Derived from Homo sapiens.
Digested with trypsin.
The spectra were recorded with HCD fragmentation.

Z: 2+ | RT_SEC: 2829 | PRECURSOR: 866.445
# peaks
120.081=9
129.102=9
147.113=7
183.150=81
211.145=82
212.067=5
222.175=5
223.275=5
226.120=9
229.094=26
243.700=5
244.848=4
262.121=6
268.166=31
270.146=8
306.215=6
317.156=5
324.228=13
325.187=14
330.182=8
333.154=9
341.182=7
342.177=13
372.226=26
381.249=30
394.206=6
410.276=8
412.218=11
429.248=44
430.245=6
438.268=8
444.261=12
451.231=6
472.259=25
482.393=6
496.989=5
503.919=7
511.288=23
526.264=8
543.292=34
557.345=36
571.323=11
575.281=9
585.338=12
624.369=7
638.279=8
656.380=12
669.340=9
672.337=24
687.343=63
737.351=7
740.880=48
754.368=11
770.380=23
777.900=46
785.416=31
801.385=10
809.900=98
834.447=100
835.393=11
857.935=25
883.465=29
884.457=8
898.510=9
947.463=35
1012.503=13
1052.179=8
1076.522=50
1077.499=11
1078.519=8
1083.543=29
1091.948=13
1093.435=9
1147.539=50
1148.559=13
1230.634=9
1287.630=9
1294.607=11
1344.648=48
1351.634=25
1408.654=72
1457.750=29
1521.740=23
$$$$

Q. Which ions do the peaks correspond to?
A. 147.113: y1, 372.226: y3, 429.248: y4, 543.292: y5, 687.343: y7, 947.463: y9, 1076.522: y10, 1147.539: y11, 1294.607: y12, 1351.634: y13, 1408.654: y14, 1521.740: y15, 809.900: y16++, 211.145: b2, 324.228: b3, 381.249: b4, 438.268: b5, 585.338: b6, 656.380: b7, 785.416: b8, 898.510: b9, 129.102: y1-H2O, 412.218: y4-NH3, 526.264: y5-NH3, 669.340: y7-H2O, 770.380: y8-CH4SO, 883.465: y9-CH4SO, 1012.503: y10-CH4SO, 1083.543: y11-CH4SO, 1287.630: y13-CH4SO, 1457.750: y15-CH4SO, 777.900: y16-CH4SO++, 801.385: y16-NH3++, 306.215: b3-H2O, 183.150: a2, 410.276: a5, 557.345: a6, 834.447: p-CH4SO++, 857.935: p-NH3++, 226.120: internal PQ, 262.121: internal GGF, 268.166: internal PLG, 325.187: internal PLGG, 333.154: internal GGFA, 472.259: internal PLGGF, 120.081: imm(F)

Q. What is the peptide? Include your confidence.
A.
1. LPLGGFAELM[Oxidation]GSNGPQK (high)